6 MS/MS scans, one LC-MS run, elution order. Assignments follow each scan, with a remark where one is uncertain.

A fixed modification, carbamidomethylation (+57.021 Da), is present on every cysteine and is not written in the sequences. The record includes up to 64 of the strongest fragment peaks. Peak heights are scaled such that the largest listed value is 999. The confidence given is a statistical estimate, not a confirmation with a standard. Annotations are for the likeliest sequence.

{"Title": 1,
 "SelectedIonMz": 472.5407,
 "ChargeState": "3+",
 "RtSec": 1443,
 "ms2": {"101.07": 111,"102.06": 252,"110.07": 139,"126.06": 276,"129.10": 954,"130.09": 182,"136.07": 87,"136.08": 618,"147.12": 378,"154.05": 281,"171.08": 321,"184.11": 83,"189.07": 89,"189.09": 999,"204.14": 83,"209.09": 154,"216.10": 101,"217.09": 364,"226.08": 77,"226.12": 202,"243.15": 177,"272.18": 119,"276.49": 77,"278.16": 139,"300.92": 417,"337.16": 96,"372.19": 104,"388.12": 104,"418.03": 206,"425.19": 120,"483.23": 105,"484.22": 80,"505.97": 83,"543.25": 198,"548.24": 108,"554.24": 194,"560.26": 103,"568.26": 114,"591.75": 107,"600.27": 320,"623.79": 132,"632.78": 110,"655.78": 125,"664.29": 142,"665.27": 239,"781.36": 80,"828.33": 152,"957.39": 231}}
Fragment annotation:
mz,ion
147.12,y1 +K
278.16,y2 +M
425.19,y3 +M(+15.99)
554.24,y4 +E
665.27,y5 +Q(-17.03)
828.33,y6 +Y
957.39,y7 +E
543.25,y8^2+ +K
600.27,y9^2+ +N
217.09,b2 +SE
129.10,y1-H2O
130.09,y1-NH3
568.26,y9-CH4SO^2+
591.75,y9-NH3^2+
655.78,y10-H2O^2+
189.09,a2
372.19,internal ENK
388.12,internal Q(-17.03)EM(+15.99)
102.06,imm(E)
136.08,imm(Y)
Proposed sequence: SENKEYQ(-17.03)EM(+15.99)MK, 60%

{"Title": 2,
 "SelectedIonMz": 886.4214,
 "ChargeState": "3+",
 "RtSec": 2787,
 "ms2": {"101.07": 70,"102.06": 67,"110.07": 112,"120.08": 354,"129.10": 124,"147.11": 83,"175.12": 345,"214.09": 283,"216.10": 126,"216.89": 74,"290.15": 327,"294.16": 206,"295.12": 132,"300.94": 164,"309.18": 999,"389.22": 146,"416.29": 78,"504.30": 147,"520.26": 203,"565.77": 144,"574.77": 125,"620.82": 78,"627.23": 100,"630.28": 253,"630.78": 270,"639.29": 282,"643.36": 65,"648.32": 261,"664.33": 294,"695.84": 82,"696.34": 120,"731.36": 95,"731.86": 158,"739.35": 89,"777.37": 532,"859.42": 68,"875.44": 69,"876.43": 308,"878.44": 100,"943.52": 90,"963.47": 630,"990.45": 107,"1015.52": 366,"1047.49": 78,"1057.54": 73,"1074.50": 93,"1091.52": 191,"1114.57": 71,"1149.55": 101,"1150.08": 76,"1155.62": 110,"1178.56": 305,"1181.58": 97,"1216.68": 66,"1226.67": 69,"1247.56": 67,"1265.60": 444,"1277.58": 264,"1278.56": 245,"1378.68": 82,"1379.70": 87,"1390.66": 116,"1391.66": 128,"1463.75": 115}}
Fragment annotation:
mz,ion
175.12,y1 +R
290.15,y2 +D
389.22,y3 +V
520.26,y4 +M
648.32,y5 +Q
777.37,y6 +E
876.43,y7 +V
963.47,y8 +S
1091.52,y9 +Q
1178.56,y10 +S
1265.60,y11 +S
1378.68,y12 +I
294.16,b3 +VGH
504.30,b5 +PI
664.33,b6 +C
990.45,b9 +PND
1047.49,b10 +G
574.77,b11^2+ +T
1277.58,b12 +E
639.29,b12^2+
1390.66,b13 +I
695.84,b13^2+
739.35,b14^2+ +S
859.42,y7-NH3
1074.50,y9-NH3
565.77,b11-H2O^2+
630.28,b12-H2O^2+
630.78,b12-NH3^2+
129.10,a2
216.10,internal SQ
101.07,imm(Q)
102.06,imm(E)
110.07,imm(H)
696.34,b13^2+ isotope
1391.66,b13 isotope
Proposed sequence: VGHPICPNDGTEISSQSVEQMVDR at M+2, 99%
Calculated monoisotopic mass: 2654.2065 Da | Source protein: UvrABC system protein A (uvrA, A0AAW9JU16) | Position in protein: 117-140 | Protein's organism: Carnobacterium maltaromaticum

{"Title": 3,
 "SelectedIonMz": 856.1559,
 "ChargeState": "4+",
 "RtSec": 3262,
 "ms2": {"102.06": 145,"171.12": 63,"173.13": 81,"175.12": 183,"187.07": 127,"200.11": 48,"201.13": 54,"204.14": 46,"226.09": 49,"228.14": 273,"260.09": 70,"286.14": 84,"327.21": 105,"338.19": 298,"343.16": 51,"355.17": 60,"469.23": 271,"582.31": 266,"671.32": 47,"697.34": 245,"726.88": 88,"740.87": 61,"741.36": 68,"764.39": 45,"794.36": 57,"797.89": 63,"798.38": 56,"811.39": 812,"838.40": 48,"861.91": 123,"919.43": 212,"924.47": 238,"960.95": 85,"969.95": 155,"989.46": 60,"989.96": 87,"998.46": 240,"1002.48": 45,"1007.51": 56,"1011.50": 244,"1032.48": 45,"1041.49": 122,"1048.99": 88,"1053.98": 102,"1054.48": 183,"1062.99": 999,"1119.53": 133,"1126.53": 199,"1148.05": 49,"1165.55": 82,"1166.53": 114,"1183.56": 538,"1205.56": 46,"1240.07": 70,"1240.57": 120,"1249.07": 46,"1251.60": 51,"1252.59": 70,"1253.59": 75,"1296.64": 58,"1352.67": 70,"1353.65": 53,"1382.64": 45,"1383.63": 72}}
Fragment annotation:
mz,ion
175.12,y1 +R
338.19,y2 +Y
469.23,y3 +M
582.31,y4 +L
697.34,y5 +D
811.39,y6 +N
924.47,y7 +L
1011.50,y8 +S
1126.53,y9 +D
1183.56,y10 +G
1296.64,y11 +I
171.12,b2 +LG
671.32,b6
1002.48,b9 +SML
1253.59,b11 +NH
1352.67,b12 +V
740.87,b13^2+ +Q
797.89,b14^2+ +N
861.91,b15^2+ +Q
919.43,b16^2+ +D
969.95,b17^2+ +T
998.46,b18^2+ +G
1062.99,b19^2+ +E
1119.53,b20^2+ +I
1148.05,b21^2+ +G
1205.56,b22^2+ +D
1249.07,b23^2+ +S
794.36,y6-NH3
1165.55,y10-H2O
1166.53,y10-NH3
960.95,b17-H2O^2+
989.46,b18-H2O^2+
989.96,b18-NH3^2+
1053.98,b19-H2O^2+
1054.48,b19-NH3^2+
1240.07,b23-H2O^2+
1240.57,b23-NH3^2+
173.13,internal SL-CO
187.07,internal GE
201.13,internal SL
228.14,internal LN
260.09,internal GDS
286.14,internal IGD
343.16,internal LND
102.06,imm(E)
741.36,b13^2+ isotope
Proposed sequence: LGEFSHSMLNHVQNQDTGEIGDSLNDLMYR at M+1, 99%
Calculated monoisotopic mass: 3419.5511 Da | Source protein: Toxic anion resistance protein (RAK27_16020, A0AAW9JZT9) | Position in protein: 93-122 | Protein's organism: Carnobacterium maltaromaticum

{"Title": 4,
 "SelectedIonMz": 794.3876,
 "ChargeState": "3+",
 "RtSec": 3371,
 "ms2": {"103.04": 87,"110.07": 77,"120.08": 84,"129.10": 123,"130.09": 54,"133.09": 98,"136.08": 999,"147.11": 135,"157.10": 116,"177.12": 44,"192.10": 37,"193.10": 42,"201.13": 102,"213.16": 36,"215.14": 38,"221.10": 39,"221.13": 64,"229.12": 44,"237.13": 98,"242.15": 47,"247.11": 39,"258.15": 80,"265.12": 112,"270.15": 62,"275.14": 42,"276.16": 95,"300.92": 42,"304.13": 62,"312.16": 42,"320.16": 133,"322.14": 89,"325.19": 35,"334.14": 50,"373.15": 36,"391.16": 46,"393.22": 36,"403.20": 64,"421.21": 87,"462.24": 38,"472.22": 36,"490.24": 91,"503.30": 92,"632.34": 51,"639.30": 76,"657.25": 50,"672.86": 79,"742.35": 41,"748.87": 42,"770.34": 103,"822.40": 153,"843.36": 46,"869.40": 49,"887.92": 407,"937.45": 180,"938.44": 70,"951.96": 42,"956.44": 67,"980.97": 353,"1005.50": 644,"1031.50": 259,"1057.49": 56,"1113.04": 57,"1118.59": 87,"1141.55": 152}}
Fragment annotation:
mz,ion
147.11,y1 +K
276.16,y2 +E
1005.50,y8
1118.59,y9 +L
748.87,y13^2+
822.40,y14^2+ +F
887.92,y15^2+ +M
937.45,y16^2+ +V
980.97,y17^2+ +S
1031.50,y18^2+ +T
1113.04,y19^2+ +Y
1141.55,y20^2+ +G
157.10,b2 +VG
320.16,b3 +Y
421.21,b4 +T
130.09,y1-NH3
258.15,y2-H2O
403.20,b4-H2O
490.24,b5-H2O
129.10,a2
393.22,a4
193.10,internal GY-CO
221.10,internal GY
237.13,internal YT-CO
247.11,internal YT-H2O
265.12,internal YT
304.13,internal GYT-H2O
322.14,internal GYT
110.07,imm(H)
120.08,imm(F)
136.08,imm(Y)
Proposed sequence: VGYTSVMFD(-18.01)GSHLPFEENLEK, 55%; alternatively VGYTSVMFDGS(-18.01)HLPFEENLEK, 35%

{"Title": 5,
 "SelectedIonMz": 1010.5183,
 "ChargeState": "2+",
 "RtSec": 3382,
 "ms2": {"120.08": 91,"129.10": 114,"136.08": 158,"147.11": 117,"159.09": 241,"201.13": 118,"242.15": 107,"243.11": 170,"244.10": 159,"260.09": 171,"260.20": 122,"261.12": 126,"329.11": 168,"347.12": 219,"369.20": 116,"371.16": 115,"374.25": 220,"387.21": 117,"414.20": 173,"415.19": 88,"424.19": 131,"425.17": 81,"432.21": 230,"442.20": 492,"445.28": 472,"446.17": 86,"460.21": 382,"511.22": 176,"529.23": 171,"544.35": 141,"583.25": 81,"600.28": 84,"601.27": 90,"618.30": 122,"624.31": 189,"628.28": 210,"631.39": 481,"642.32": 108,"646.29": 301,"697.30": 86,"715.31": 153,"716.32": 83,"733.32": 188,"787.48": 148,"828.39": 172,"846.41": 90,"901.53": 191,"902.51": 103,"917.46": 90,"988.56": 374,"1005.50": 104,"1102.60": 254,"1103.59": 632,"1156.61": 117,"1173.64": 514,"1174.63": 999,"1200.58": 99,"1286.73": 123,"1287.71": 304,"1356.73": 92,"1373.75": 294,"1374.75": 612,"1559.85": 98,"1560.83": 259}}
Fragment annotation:
mz,ion
147.11,y1 +K
260.20,y2 +L
374.25,y3 +N
445.28,y4 +A
544.35,y5 +V
631.39,y6 +S
787.48,y8 +GV
901.53,y9 +N
988.56,y10 +S
1103.59,y11 +N(+0.98)
1174.63,y12 +A
1287.71,y13 +I
1374.75,y14 +S
1560.83,y15 +W
260.09,b3 +SGD
347.12,b4 +S
460.21,b5 +L
646.29,b6 +W
733.32,b7 +S
846.41,b8 +I
917.46,b9 +A
129.10,y1-H2O
1156.61,y12-H2O
1356.73,y14-H2O
329.11,b4-H2O
442.20,b5-H2O
628.28,b6-H2O
715.31,b7-H2O
432.21,a5
618.30,a6
201.13,internal SL
369.20,internal SLW-H2O
387.21,internal SLW
159.09,imm(W)
Proposed sequence: SGDSLWSIAN(+0.98)SNGVSVANLK, 95%
Calculated monoisotopic mass: 2018.9909 Da | Source protein: Peptidoglycan hydrolase (RAK27_15350, A0AAW9KA68) | Position in protein: 568-587 | Protein's organism: Carnobacterium maltaromaticum

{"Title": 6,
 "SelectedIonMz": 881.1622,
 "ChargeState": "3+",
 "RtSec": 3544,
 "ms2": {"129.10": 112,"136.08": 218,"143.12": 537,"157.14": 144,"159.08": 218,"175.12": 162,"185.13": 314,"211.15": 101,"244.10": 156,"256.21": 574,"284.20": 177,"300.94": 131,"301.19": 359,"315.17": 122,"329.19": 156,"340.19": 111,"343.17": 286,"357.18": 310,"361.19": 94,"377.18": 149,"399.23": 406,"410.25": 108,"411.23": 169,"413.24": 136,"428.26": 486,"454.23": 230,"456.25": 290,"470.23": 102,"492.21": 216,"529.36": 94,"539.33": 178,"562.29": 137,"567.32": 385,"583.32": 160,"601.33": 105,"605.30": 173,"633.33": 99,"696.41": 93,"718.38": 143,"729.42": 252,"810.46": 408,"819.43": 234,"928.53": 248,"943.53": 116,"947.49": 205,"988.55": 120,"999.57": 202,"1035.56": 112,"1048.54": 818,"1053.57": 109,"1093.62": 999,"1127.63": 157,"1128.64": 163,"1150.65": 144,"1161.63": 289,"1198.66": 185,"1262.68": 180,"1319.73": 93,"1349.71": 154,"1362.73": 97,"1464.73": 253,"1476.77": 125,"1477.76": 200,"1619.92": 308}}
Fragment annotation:
mz,ion
301.19,y3 +PGK
1053.57,y9
1619.92,y15
810.46,y15^2+
988.55,y18^2+ +ENI
1093.62,y20^2+ +PL
343.17,b4
456.25,b5 +L
1035.56,y9-H2O
129.10,a2
315.17,a4
428.26,a5
244.10,internal GN(+0.98)A
340.19,internal PLE
357.18,internal LEN
454.23,internal PLEN
567.32,internal PLENI
Proposed sequence: VGN(+0.98)ALPLENIPVGTVIHNIEMKPGK, 80%

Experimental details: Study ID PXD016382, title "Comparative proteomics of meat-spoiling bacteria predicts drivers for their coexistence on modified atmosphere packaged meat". Sample conditions: material: bacterial cells; medium: meat simulation medium; time: exponential growth phase. Proteolysis: trypsin. Instrument = Q Exactive HF-X; fragmentation = HCD.